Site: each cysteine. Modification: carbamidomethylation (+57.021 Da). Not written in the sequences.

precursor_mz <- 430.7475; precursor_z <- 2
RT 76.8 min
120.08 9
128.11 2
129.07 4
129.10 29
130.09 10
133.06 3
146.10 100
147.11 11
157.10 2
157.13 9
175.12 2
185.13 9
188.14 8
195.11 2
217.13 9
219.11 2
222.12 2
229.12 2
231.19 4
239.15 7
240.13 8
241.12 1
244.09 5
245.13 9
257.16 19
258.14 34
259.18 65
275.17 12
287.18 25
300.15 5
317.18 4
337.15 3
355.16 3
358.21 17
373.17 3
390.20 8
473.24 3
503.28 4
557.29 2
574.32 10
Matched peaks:
y1 +K	147.11
y2 +Q	275.17
y3 +D	390.20
y4 +L	503.28
y5 +A	574.32
b2 +[Delta:H(2)C(2)]-IF	287.18
b3 +A	358.21
y1-H2O	129.10
y1-NH3	130.09
y2-H2O	257.16
y2-NH3	258.14
y3-NH3	373.17
y5-NH3	557.29
a2	259.18
int. AL-CO	157.13
int. AL	185.13
int. FA	219.11
int. LD	229.12
int. DQ	244.09
int. ALD	300.15
immonium F	120.08
Ranking:
* [Delta:H(2)C(2)]-IFALDQK, probability 0.90
Monoisotopic mass: 859.4804 Da
Error: +0.1 ppm
Share of listed intensity explained: 62%
Backbone bonds with an ion: 5 of 6
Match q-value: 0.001
Precursor neutral mass: 859.480 Da
Residues whose order the peaks leave open: I1-F2

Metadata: The digest was prepared with trypsin. Measured on Q Exactive.